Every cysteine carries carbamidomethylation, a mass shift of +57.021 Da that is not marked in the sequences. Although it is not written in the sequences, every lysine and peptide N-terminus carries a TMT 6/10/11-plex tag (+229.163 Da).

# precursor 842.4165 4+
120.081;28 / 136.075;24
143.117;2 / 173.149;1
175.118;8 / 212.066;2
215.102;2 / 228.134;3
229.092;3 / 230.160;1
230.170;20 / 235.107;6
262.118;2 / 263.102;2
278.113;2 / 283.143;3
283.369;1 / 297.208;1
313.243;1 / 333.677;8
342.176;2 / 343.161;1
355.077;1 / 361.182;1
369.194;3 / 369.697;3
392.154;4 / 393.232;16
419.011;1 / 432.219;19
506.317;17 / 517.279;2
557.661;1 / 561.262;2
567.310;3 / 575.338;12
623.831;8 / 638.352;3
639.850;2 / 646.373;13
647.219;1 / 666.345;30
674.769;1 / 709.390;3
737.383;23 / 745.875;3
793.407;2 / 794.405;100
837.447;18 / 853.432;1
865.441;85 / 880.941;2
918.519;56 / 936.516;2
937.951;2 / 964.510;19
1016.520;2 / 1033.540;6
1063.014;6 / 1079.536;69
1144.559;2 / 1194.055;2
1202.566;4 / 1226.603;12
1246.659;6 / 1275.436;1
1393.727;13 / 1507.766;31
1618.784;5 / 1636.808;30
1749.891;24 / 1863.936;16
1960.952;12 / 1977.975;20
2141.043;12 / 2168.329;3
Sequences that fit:
1. YLCAGAVDFYNNLENFNVDKEAGER 0.99
Modifications: only the fixed ones
Molecular formula: C143[13C]8H226N36[15N]2O47S
Calculated monoisotopic mass: 3365.6392 Da
Precursor error: -0.7 ppm
Bonds covered: 22 of 24
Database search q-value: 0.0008
Source protein: Glycogen [starch] synthase, muscle (GYS1, P13807)
Position in protein: 212-236
Organism: Homo sapiens
Neutral mass: 3365.637 Da
Residues the ladder does not order: N17-V18, G23-E24
Annotated peaks: b(5) = 794.41 | b(6) = 865.44 | b(8) = 1079.54 | y(6) = 918.52 | y(11) = 1507.77 | b(3) = 666.35 | y(12) = 1636.81 | F immonium = 120.08 | Y immonium = 136.08 | y(13) = 1749.89 | b(4) = 737.38 | tag ion = 230.17 | y(15) = 1977.98 | y(4) = 432.22 | b(7) = 964.51 | a(6) = 837.45 | b(2) = 506.32 | b(1) = 393.23 | y(14) = 1863.94 | y(10) = 1393.73 | b(9) = 1226.60 | y(16) = 2141.04 | y(15)-17 = 1960.95 | y(1) = 175.12 | y(9)(2+) = 623.83 | int(DF-28) = 235.11 | y(9) = 1246.66 | y(7) = 1033.54 | y(12)-18 = 1618.78 | int(YNN) = 392.15 | int(NN) = 229.09 | y(11)-17(2+) = 745.88 | a(4) = 709.39 | int(NL) = 228.13 | a(3) = 638.35 | int(DF) = 263.10 | y(7)-17 = 1016.52 | y(17)(2+) = 1144.56 | int(NF) = 262.12 | int(VD) = 215.10 | int(YN) = 278.11 | a(7) = 936.52 | y(5) = 561.26 | y(7)(2+) = 517.28 | int(NNL) = 342.18 | y(3) = 361.18 | int(GAVD) = 343.16

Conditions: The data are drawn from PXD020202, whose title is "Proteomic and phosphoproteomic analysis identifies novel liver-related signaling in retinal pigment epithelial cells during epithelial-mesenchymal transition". organism=Homo sapiens. The sample: strain: hiPSC-derived retinal pigment epithelium (from IMR-90 fibroblast iPSCs); material: cells. The peptides result from digestion with trypsin. Instrument: Q Exactive. These are deconvoluted peaks, so an ion of higher charge, the precursor included, can appear at its 1+ m/z.